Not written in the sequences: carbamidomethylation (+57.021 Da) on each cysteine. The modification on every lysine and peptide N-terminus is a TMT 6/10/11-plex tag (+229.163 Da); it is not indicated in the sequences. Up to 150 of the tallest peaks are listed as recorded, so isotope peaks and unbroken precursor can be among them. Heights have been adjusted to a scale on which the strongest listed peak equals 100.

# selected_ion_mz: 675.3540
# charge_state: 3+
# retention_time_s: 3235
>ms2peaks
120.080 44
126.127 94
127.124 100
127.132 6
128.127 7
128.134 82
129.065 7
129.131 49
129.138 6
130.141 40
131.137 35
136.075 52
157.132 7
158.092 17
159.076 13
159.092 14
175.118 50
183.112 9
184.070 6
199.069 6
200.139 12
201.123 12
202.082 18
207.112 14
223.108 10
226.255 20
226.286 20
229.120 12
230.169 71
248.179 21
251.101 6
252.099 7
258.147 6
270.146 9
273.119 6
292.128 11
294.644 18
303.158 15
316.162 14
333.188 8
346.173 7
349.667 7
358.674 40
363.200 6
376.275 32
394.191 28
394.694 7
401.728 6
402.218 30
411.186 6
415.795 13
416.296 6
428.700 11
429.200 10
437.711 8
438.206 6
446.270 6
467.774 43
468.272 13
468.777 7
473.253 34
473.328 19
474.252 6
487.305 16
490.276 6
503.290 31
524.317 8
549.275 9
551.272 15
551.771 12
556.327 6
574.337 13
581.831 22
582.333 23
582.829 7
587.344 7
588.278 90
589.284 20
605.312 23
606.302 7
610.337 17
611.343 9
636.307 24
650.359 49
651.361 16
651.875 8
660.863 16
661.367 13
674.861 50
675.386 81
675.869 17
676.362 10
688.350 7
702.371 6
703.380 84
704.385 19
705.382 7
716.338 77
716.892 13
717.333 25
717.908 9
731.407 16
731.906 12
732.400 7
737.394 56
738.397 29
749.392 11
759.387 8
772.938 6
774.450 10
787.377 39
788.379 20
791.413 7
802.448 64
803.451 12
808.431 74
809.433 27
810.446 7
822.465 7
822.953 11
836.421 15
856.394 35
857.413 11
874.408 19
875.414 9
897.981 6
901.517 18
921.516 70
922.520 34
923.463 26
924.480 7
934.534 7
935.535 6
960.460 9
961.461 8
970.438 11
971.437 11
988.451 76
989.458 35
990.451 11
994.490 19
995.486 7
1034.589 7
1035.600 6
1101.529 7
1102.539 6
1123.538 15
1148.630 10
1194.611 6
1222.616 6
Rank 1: SGLSEVVEASSLSWSTR
Probability correct: 99%
Formula: C84[13C]4H143N22[15N]O31 | Precursor mass error: -1.1 ppm | Share of listed intensity explained: 33% | Bond coverage: 13 of 16 | Source protein: Vesicle transport protein SFT2B (SFT2D2, O95562)
Fragment matches: reporter 126.127; reporter 127.124; reporter 127.132; reporter 128.127; reporter 128.134; reporter 129.131; reporter 129.138; reporter 130.141; reporter 131.137; y1-NH3 158.092; immonium W 159.092; y1 175.118; whole tag 230.169; y3-NH3 346.173; y3 363.200; b3 487.305; y4 549.275; b4-H2O 556.327; b4 574.337; y5 636.307; a5 675.386; b5 703.380; b5 M+1 704.385; b5 M+2 705.382; y6 749.392; a6 774.450; b6 802.448; b6 M+1 803.451; y7 836.421; b7 901.517; y8 923.463; y9 994.490; y9 M+1 995.486; y10 1123.538

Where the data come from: The sample is from Homo sapiens. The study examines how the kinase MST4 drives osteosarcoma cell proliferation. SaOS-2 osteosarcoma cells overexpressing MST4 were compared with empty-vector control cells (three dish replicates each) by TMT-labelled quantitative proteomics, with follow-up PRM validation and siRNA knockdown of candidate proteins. Sample details: strain: SaOS-2; material: osteosarcoma cells; tmt mix: MST4 overexpression and empty vector control, three replicates each. The protease here was trypsin. Spectra were acquired by HCD fragmentation; the instrument was Orbitrap Fusion.